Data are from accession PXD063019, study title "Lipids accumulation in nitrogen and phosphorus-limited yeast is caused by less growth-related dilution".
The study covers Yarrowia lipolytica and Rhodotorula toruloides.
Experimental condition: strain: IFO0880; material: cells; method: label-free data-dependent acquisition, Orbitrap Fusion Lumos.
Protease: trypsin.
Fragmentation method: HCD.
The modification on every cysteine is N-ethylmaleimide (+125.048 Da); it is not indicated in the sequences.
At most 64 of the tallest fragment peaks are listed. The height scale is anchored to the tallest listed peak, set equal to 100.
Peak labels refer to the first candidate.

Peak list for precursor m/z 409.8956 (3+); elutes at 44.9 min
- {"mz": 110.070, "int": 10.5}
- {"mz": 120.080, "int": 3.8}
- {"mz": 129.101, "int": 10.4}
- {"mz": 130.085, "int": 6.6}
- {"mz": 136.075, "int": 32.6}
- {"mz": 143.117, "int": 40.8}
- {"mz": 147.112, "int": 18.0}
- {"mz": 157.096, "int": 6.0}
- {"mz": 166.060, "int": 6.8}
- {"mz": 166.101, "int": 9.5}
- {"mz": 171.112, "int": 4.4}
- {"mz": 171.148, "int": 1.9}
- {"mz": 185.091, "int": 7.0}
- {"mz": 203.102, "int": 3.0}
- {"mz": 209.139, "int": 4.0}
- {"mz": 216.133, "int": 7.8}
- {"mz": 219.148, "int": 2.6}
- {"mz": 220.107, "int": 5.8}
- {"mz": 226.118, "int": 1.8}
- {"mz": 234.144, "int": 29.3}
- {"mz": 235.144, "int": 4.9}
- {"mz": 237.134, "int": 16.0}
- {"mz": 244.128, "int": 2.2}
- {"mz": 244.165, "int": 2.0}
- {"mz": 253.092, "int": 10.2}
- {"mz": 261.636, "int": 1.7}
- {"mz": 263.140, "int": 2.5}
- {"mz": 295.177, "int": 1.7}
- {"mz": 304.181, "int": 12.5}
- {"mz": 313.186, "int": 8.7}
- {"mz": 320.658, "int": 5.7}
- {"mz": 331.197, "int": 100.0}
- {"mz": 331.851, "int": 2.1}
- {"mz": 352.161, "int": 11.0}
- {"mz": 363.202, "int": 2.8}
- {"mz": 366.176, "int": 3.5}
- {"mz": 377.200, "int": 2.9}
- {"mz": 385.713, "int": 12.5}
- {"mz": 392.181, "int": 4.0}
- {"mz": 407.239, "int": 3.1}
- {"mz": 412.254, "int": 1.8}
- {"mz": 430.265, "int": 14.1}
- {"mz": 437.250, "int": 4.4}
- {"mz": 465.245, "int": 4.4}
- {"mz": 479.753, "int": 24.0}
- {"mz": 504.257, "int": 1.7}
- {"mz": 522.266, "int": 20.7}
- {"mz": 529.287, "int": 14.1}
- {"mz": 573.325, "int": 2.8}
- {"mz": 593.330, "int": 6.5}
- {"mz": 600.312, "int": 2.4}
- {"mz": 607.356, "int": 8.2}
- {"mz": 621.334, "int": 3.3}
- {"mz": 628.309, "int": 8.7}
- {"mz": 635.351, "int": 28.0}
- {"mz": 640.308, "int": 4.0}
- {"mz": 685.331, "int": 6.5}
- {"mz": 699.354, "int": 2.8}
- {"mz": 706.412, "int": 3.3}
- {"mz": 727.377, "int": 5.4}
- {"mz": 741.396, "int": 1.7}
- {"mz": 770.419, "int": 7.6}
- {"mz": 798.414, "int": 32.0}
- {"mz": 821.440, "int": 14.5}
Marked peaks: 110.07: immonium H, 129.10: y1-H2O, 130.09: y1-NH3, 136.08: immonium Y, 143.12: a2, 147.11: y1, 157.10: y3-H2O++, 166.10: y3++, 171.11: b2, 185.09: int PS, 209.14: int VH-CO, 216.13: y2-H2O, 234.14: y2, 235.14: int YV-CO, 237.13: int VH, 253.09: int HD, 261.64: b5++, 263.14: int YV, 313.19: y3-H2O, 331.20: y3, 352.16: int VHD, 366.18: int HDI, 392.18: int DIY, 407.24: b4, 412.25: y4-H2O, 430.27: y4, 465.25: int LVHD, 479.75: y8++, 504.26: b5-H2O, 522.27: b5, 529.29: y9++, 593.33: y5, 607.36: a6, 635.35: b6, 706.41: y6, 770.42: a7, 798.41: b7, 821.44: y7
Possible sequences:
1. GLVHDIYVPSK [near certain]
Modifications: none
Theoretical neutral mass: 1226.6659 Da
Precursor mass error: -0.8 ppm
Intensity explained: 83%
Bonds covered: 9 of 10
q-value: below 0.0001
Precursor neutral mass: 1226.665 Da
Stretches of unproven order: G1-L2